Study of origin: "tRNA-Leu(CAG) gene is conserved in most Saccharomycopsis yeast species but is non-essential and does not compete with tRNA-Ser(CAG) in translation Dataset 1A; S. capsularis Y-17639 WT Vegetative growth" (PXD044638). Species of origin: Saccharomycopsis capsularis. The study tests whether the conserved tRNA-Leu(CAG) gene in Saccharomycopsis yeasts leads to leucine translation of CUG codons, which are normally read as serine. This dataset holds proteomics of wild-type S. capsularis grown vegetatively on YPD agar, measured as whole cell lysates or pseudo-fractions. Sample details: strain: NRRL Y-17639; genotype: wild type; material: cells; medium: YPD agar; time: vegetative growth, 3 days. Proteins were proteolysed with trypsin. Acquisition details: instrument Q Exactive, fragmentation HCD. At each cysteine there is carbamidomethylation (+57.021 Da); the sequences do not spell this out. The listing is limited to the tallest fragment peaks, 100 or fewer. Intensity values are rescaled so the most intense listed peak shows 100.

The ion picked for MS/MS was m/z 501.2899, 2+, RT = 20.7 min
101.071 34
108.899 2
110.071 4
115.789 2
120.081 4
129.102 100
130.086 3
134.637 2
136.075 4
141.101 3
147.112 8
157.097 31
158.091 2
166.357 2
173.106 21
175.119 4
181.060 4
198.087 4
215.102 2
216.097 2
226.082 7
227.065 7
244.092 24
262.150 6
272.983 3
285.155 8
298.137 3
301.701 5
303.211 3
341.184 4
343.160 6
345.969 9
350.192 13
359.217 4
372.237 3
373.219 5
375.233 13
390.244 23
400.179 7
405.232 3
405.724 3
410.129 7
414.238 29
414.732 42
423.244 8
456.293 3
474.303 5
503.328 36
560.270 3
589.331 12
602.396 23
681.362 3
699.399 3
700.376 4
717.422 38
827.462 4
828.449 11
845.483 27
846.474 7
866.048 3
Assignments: [(101.07, "Imm-Q"), (129.10, "a2+"), (130.09, "y1-NH3+"), (147.11, "y1+"), (157.10, "b2+"), (215.10, "DV internal"), (216.10, "QD-CO internal"), (244.09, "QD internal"), (285.16, "b3+"), (301.70, "y5++"), (303.21, "y2+"), (343.16, "VQD internal"), (359.22, "y6++"), (372.24, "y3-H2O+"), (373.22, "y3-NH3+"), (390.24, "y3+"), (400.18, "b4+"), (414.24, "y7-H2O++"), (414.73, "y7-NH3++"), (423.24, "y7++"), (456.29, "VLSR internal"), (503.33, "y4+"), (602.40, "y5+"), (717.42, "y6+"), (827.46, "y7-H2O+"), (828.45, "y7-NH3+"), (845.48, "y7+")]
Best match: GVQDVLSRK (prob. 0.99)
Chemical formula: C42H76N14O14
Calculated mass: 1000.5665 Da
Matched intensity: 73%
Bond coverage: 7 of 8
Source protein: Fructose-bisphosphate aldolase (DASC09_045880, A0AAV5QQR6)
Protein positions: 2-10
Residues whose order the peaks leave open: G1-V2